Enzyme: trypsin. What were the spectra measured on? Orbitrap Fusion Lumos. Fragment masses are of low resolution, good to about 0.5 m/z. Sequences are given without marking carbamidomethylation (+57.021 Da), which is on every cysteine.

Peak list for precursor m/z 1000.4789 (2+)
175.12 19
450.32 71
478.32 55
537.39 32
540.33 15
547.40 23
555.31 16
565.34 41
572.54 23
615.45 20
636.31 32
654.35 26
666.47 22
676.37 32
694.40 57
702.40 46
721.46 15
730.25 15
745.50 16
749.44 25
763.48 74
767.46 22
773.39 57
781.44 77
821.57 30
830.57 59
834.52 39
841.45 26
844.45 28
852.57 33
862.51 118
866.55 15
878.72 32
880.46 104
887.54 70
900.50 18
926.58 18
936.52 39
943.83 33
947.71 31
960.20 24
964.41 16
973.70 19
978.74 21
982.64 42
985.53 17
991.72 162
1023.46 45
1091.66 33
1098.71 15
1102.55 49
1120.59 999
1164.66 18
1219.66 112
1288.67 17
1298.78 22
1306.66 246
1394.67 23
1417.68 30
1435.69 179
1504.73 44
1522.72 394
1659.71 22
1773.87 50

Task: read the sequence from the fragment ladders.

Taking the precursor at m/z 1000.4789 with its charge of 2+, we get a neutral mass of 1998.943 Da.

y series from the C-terminal end, starting value H2O + H+ (19.018):
y1 175.12: +156.10 = R
y ion 615.45: +440.33 = a gap, not read here
y ion 702.40: +86.95 = S
y ion 773.39: +70.99 = A
y ion 936.52: +163.13 = Y
y ion 1023.46: +86.94 = S
y ion 1120.59: +97.13 = P
y ion 1219.66: +99.07 = V
y ion 1306.66: +87.00 = S
y ion 1435.69: +129.03 = E
y ion 1522.72: +87.03 = S
y ion 1659.71: +136.99 = H
y ion 1773.87: +114.16 = maybe N, or G + G
From the last y ion up to MH+: 226.08 = a gap that may be E + P, or L/I + L/I (this step gives no order)

b ladder from the N-terminus, baseline proton = 1.007:
b ion 478.32: +477.31 = a gap, not read here
b ion 565.34: +87.02 = S
b ion 694.40: +129.06 = E
b ion 781.44: +87.04 = S
b ion 880.46: +99.02 = V
b ion 1298.78: +418.32 = a gap, not read here

Combined: <gap 226.08><gap 114.16>HSESVPSYAS<gap 440.33>R. These steps give only the mass of each gap.

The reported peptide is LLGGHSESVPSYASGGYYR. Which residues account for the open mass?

The gap of 226.08 is LL, calculated 226.168.
The gap of 114.16 is GG, calculated 114.043.
The gap of 440.33 is GGYY, calculated 440.170.
The peptide's calculated mass is 1998.944 Da.

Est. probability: 99%
Fragment ions:
175.12 y_1
615.45 y_5
702.40 y_6
773.39 y_7
936.52 y_8
1023.46 y_9
1120.59 y_10
1219.66 y_11
1306.66 y_12
1435.69 y_13
1522.72 y_14
1659.71 y_15
830.57 y_15++
1773.87 y_17
887.54 y_17++
478.32 b_5
565.34 b_6
694.40 b_7
781.44 b_8
880.46 b_9
1298.78 b_13
540.33 y_4-H2O
1102.55 y_10-H2O
1288.67 y_12-H2O
1417.68 y_13-H2O
1504.73 y_14-H2O
547.40 b_6-H2O
676.37 b_7-H2O
763.48 b_8-H2O
862.51 b_9-H2O
450.32 a_5
537.39 a_6
666.47 a_7
852.57 a_9
991.72 precursor-H2O++